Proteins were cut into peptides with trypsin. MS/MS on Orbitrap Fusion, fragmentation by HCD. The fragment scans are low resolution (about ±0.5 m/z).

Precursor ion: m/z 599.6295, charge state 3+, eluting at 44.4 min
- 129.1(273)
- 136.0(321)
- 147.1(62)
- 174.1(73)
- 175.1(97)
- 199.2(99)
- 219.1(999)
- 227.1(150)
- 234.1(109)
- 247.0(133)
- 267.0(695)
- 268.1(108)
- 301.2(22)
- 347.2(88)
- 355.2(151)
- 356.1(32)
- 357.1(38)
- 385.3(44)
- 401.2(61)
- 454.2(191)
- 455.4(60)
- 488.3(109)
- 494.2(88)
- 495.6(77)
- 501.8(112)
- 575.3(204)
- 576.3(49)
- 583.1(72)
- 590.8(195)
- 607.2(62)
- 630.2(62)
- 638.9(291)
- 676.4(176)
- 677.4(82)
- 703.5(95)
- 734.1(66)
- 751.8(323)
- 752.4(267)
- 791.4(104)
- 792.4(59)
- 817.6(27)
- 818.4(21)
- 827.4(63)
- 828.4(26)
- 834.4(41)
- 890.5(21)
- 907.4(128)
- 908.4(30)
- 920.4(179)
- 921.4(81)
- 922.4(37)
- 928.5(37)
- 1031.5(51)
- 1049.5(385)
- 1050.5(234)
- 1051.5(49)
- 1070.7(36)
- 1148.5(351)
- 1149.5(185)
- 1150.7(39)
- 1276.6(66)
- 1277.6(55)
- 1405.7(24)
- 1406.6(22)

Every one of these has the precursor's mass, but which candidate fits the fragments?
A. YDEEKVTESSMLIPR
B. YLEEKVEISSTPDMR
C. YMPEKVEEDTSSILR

C.

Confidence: very strong
Ions assigned:
mz,ion
136.0,Imm-Y
175.1,y1
267.0,a2
401.2,y3
488.3,y4
501.8,y13^3
575.3,y5
576.3,y5 13C
638.9,y11^2
676.4,y6
677.4,y6 13C
703.5,y12^2
751.8,y13^2
791.4,y7
792.4,y7 13C
817.6,y14^2
920.4,y8
921.4,y8 13C
1031.5,y9-H2O
1049.5,y9
1050.5,y9 13C
1148.5,y10
1149.5,y10 13C
1276.6,y11
1277.6,y11 13C
1405.7,y12
1406.6,y12 13C